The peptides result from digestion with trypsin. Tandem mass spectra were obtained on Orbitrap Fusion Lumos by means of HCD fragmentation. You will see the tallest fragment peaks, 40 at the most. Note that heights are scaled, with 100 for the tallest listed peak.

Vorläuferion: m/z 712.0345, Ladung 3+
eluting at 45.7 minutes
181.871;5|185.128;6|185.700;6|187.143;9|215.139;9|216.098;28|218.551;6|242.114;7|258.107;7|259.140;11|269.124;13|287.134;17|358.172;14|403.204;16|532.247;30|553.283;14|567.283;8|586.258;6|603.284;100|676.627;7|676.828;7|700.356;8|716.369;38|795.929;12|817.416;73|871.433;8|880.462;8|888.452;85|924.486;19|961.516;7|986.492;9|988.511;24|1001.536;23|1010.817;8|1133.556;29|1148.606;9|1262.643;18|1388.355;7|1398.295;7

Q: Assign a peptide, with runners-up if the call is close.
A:
  SAGAAGETVKNFLATLAENNR (prob. 0.99)

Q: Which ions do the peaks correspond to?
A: 603.284 is y5; 888.452 is y8; 817.416 is y7; 716.369 is y6; 532.247 is y4; 1133.556 is b12; 216.098 is b3; 988.511 is y19++; 1001.536 is y9; 924.486 is y17++; 1262.643 is y11; 287.134 is b4; 403.204 is y3; 358.172 is b5; 269.124 is b4-H2O; 795.929 is y14++; 259.140 is a4; 1148.606 is y10; 986.492 is b11; 215.139 is int(TL); 187.143 is int(TL-CO); 567.283 is b12++; 871.433 is y8-NH3; 258.107 is int(AGE); 586.258 is y5-NH3; 185.128 is int(LA)